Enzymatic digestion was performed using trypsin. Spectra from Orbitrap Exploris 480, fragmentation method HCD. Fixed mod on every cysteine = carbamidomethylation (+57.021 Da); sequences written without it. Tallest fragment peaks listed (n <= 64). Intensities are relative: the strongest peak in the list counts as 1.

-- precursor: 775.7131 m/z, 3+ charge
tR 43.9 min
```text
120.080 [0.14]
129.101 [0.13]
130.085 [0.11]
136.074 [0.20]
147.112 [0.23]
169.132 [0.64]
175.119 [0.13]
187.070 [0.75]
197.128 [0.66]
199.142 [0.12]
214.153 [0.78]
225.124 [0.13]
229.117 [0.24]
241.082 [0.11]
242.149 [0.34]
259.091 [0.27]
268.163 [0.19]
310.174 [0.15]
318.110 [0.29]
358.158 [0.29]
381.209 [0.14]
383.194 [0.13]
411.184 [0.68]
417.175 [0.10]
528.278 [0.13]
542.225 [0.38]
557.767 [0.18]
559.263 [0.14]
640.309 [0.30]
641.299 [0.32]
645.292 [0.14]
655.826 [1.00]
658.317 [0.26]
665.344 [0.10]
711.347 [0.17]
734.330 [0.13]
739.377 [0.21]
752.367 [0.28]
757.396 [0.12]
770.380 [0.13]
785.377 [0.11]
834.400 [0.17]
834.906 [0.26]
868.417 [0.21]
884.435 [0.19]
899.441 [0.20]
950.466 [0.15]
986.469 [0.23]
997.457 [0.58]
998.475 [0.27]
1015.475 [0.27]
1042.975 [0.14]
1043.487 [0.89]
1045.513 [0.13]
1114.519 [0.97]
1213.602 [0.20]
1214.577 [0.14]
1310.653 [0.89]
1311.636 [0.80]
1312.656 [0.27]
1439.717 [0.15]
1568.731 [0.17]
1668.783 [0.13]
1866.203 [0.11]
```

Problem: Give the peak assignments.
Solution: 120.080 Imm-F, 129.101 y1-H2O, 130.085 y1-NH3, 136.074 Imm-Y, 147.112 y1, 169.132 int(PV-CO), 187.070 int(GE), 197.128 int(PV), 199.142 int(VV), 214.153 a2, 225.124 b2-NH3, 229.117 int(VE), 241.082 int(EE-H2O), 242.149 b2, 259.091 int(EE), 268.163 int(PVA), 310.174 y2, 318.110 int(GEM), 358.158 int(VEE), 381.209 y3, 411.184 b4-NH3, 417.175 int(GEMV), 528.278 y4, 542.225 b5-NH3, 557.767 y10^2+, 559.263 b5, 640.309 b6-H2O, 641.299 b6-NH3, 655.826 y12^2+, 658.317 b6, 665.344 y5, 711.347 y13-H2O^2+, 739.377 b7-H2O, 752.367 y6, 757.396 b7, 834.400 y15^2+, 834.906 y15^2+ iso1, 868.417 b8-H2O, 899.441 y7, 986.469 y8, 997.457 b9-H2O, 1015.475 b9, 1043.487 y9, 1114.519 y10, 1213.602 y11, 1310.653 y12, 1439.717 y13, 1568.731 y14

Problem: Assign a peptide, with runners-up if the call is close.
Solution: QLGEMVVEEPVAGSFSHFAYK, probability 0.99

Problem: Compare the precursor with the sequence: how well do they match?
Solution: Computed m/z 775.7122, giving +1.2 ppm error.

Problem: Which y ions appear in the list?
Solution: y1, y2, y3, y4, y5, y6, y7, y8, y9, y10, y11, y12, y13, y14 and y15.

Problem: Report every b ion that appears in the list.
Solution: b2, b5, b6, b7 and b9.

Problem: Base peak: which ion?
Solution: Assignment for m/z 655.826: y12^2+, i.e. the last 12 residues (PVAGSFSHFAYK), charge 2+.